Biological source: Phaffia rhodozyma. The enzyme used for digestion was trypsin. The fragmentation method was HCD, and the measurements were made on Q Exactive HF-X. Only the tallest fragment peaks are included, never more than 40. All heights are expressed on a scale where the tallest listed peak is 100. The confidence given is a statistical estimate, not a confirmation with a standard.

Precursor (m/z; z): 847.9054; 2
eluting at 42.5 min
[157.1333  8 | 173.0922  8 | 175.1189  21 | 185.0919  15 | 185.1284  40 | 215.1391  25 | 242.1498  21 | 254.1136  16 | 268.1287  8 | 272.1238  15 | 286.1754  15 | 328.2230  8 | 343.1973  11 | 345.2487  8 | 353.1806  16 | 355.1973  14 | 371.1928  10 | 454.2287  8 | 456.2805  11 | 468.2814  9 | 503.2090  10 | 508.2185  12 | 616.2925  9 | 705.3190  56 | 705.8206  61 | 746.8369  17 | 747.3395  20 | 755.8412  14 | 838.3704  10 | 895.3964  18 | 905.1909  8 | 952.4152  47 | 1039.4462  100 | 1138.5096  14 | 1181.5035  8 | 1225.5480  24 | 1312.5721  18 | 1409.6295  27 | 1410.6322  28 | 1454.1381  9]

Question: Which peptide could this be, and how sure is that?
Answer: IATPSSVSGGGTTASMDR
Confidence: 0.99
Could also be: nothing close

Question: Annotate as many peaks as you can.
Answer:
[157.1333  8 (a2) | 173.0922  8 (AT internal) | 175.1189  21 (y1) | 185.0919  15 (PS internal) | 185.1284  40 (b2) | 215.1391  25 (?) | 242.1498  21 (?) | 254.1136  16 (PSS-H2O internal) | 268.1287  8 (?) | 272.1238  15 (PSS internal) | 286.1754  15 (b3) | 328.2230  8 (?) | 343.1973  11 (?) | 345.2487  8 (?) | 353.1806  16 (?) | 355.1973  14 (?) | 371.1928  10 (PSSV internal) | 454.2287  8 (?) | 456.2805  11 (?) | 468.2814  9 (?) | 503.2090  10 (?) | 508.2185  12 (y4) | 616.2925  9 (?) | 705.3190  56 (y15++) | 705.8206  61 (y15++ M+1) | 746.8369  17 (y16-H2O++) | 747.3395  20 (y16-H2O++ M+1) | 755.8412  14 (y16++) | 838.3704  10 (y8) | 895.3964  18 (y9) | 905.1909  8 (?) | 952.4152  47 (y10) | 1039.4462  100 (y11) | 1138.5096  14 (y12) | 1181.5035  8 (?) | 1225.5480  24 (y13) | 1312.5721  18 (y14) | 1409.6295  27 (y15) | 1410.6322  28 (y15 M+1) | 1454.1381  9 (?)]

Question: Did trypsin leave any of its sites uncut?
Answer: Zero.

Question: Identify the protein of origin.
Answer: ATPeFF, ATP17 (A0A0F7SUQ4), residues 10 to 27.

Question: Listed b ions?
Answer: b2 and b3.

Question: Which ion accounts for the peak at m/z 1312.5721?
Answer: Peak m/z 1312.5721 -> y14: the last 14 residues (SSVSGGGTTASMDR), charge 1+.